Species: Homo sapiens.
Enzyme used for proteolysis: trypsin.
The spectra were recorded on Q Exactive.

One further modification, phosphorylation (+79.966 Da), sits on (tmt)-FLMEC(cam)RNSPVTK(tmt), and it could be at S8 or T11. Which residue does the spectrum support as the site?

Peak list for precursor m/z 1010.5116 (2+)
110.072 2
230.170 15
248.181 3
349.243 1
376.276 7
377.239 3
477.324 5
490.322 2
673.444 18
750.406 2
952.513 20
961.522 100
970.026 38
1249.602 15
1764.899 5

Site: S8. Peptide: (tmt)-FLMEC(cam)RNS(ph)PVTK(tmt). S8 fits y2 at 477.324 and y4 at 673.444; the alternative, T11, fails to.

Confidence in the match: 99%
Peak labels: 230.170 intact tag, 349.243 a1, 376.276 y1, 377.239 b1, 477.324 y2, 490.322 b2, 673.444 y4, 750.406 b4, 961.522 prec-H3PO4^2, 1249.602 b8-H3PO4